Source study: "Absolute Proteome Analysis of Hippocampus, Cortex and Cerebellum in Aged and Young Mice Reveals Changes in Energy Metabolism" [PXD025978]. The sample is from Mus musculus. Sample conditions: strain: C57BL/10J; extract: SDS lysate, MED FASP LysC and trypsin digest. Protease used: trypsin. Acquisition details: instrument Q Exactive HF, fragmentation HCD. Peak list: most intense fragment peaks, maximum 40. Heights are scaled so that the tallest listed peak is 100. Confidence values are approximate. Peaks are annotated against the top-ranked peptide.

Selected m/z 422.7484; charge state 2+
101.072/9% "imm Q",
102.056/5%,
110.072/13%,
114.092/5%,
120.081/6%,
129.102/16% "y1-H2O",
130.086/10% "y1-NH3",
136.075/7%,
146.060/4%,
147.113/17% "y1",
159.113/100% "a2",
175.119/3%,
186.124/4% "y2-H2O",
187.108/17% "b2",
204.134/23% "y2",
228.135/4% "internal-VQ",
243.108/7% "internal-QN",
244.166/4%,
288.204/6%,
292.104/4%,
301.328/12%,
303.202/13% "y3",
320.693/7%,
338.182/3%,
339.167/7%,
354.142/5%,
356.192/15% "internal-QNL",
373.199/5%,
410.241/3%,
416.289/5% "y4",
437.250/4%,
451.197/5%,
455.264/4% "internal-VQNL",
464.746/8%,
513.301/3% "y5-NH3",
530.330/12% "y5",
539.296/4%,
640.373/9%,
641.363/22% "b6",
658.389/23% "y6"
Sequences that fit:
#1 SVQNLVGK, very strong
Mods: none
Molecular formula: C36H65N11O12
Calculated monoisotopic mass: 843.4814 Da
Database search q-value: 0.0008
Source protein: Leucine-rich repeat-containing protein 7 (Lrrc7, Q80TE7)
Organism: Mus musculus
Order not shown by the fragments: S1-V2